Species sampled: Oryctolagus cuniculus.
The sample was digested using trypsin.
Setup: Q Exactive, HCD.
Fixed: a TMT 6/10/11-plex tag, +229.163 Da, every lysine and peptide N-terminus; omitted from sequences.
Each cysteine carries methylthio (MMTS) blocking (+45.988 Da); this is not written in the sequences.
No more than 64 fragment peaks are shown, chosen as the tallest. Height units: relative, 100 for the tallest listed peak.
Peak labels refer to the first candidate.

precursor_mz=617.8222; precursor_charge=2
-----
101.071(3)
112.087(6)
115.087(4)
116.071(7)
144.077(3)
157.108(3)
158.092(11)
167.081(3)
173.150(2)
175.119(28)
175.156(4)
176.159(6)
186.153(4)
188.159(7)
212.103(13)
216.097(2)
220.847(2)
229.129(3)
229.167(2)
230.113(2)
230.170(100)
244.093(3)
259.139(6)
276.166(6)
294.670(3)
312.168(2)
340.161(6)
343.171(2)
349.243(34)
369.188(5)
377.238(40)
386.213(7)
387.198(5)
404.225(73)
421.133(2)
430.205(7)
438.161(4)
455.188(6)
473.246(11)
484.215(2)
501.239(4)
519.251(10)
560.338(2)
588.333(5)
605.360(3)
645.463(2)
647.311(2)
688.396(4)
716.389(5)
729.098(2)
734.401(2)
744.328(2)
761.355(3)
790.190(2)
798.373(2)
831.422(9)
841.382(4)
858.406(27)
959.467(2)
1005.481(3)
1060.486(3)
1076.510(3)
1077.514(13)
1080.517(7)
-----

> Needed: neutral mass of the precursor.
1233.630 Da = 2 × (m/z − 1.00728).

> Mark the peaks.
{"175.119": "y1", "276.166": "y2", "404.225": "y3", "519.251": "y4", "647.311": "y5", "761.355": "y6", "858.406": "y7", "377.238": "b1", "588.333": "b3", "716.389": "b4", "831.422": "b5", "157.108": "y1-H2O", "158.092": "y1-NH3", "259.139": "y2-NH3", "386.213": "y3-H2O", "387.198": "y3-NH3", "501.239": "y4-H2O", "744.328": "y6-NH3", "841.382": "y7-NH3", "349.243": "a1", "560.338": "a3", "688.396": "a4", "212.103": "internal PN", "216.097": "internal QN[Deamidated]-CO", "230.113": "internal QT", "244.093": "internal QN[Deamidated]", "340.161": "internal PNQ", "455.188": "internal PNQN[Deamidated]", "101.071": "immonium Q", "112.087": "immonium R-NH3", "230.170": "intact tag"}

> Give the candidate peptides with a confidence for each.
FPNQN[Deamidated]QTR (confidence 99%)

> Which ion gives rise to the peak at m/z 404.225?
Peak m/z 404.225 -> y3: the last 3 residues (QTR), charge 1+.

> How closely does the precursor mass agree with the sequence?
Referenced to the computed m/z of 617.8225, the error is -0.5 ppm.

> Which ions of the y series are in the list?
y1, y2, y3, y4, y5, y6 and y7.

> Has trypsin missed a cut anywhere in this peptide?
There are none.